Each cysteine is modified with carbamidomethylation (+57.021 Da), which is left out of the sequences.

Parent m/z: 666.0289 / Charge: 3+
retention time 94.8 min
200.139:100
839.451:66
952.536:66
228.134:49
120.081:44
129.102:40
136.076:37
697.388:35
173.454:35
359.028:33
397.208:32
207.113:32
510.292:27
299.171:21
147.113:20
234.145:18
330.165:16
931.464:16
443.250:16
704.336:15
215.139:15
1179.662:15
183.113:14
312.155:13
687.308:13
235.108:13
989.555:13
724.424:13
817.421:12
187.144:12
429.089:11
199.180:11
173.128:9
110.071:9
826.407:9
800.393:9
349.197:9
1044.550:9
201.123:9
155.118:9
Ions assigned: 120.081 immonium F, 129.102 y(1)-H2O, 136.076 immonium Y, 147.113 y(1), 187.144 int TI-CO, 200.139 a(2), 215.139 int TI, 228.134 b(2), 234.145 y(2), 299.171 b(3), 312.155 int IDT-H2O, 330.165 int IDT, 397.208 y(3), 443.250 int IIDT, 510.292 y(4), 687.308 b(7)-NH3, 704.336 b(7), 724.424 y(6), 800.393 b(8)-NH3, 817.421 b(8), 839.451 y(7), 931.464 b(9), 952.536 y(8), 1044.550 b(10), 1179.662 y(10)
ID: NIAFNSGINIIDTILYSK
Assignment confidence: 99%
Modified residues: none | Formula: C91H146N22O28 | Precursor error: -1.4 ppm | Bond coverage: 12 of 17 | Protein match: Methylaspartate mutase (SMUL_1979, A0AA86AMY2) | Organism: Sulfurospirillum multivorans | Neutral mass: 1995.065 Da

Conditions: Organisms in this study: Sulfurospirillum multivorans and Sulfurospirillum cavolei NBRC 109482. The sample: material: cells; extract: crude extract, short SDS gel cleanup. Protein digestion was performed with trypsin. Instrument used: Orbitrap Fusion. Fragmentation used: HCD.